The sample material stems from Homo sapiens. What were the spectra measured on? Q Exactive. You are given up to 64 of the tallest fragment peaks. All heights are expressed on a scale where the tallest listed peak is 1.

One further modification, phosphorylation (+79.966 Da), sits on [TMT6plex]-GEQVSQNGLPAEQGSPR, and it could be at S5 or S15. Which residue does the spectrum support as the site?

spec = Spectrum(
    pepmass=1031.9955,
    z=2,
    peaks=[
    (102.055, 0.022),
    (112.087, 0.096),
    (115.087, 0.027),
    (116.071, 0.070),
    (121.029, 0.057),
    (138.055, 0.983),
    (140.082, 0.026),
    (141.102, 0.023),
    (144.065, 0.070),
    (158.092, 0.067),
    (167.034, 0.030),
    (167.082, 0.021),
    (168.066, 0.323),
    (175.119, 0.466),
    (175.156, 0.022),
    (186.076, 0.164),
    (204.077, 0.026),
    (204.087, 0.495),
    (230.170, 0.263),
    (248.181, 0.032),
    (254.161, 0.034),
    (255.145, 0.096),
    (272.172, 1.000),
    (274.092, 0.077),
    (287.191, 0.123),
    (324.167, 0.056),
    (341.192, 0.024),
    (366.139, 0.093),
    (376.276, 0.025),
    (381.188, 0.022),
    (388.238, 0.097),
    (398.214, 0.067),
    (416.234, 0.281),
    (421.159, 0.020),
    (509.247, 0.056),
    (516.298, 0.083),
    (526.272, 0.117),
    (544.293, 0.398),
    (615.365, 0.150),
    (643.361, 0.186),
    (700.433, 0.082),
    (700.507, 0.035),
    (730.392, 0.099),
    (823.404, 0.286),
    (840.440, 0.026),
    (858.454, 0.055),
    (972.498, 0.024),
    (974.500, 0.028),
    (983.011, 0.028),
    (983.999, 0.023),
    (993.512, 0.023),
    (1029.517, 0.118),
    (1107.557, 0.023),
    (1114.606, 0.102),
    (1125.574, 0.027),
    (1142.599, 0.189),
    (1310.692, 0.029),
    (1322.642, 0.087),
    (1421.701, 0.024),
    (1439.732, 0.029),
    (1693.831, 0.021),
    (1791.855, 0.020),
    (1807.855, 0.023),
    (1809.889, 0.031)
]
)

The modification is placed on S15, which gives [TMT6plex]-GEQVSQNGLPAEQGS[Phospho]PR. The signal assigned to b5+ at 730.392, b8+ at 1029.517 and b9+ at 1142.599 is compatible with S15 and not with S5.

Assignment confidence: 99%
Ions assigned: 102.055 Imm-E, 112.087 Imm-R-NH3, 158.092 y1-NH3+, 175.119 y1+, 230.170 cleaved tag, 254.161 y2-H2O+, 255.145 y2-NH3+, 272.172 y2+, 287.191 b1+, 341.192 y3-H3PO4+, 388.238 a2+, 416.234 b2+, 421.159 y3-H2O+, 516.298 a3+, 544.293 b3+, 615.365 a4+, 643.361 b4+, 730.392 b5+, 823.404 y8-H3PO4+, 840.440 b6-H2O+, 858.454 b6+, 972.498 b7+, 983.011 precursor-H3PO4++, 993.512 y10-H3PO4+, 1029.517 b8+, 1107.557 y11-H3PO4+, 1114.606 a9+, 1125.574 b9-NH3+, 1142.599 b9+, 1310.692 b11+, 1322.642 y13-H3PO4+, 1439.732 b12+, 1693.831 b15-H3PO4+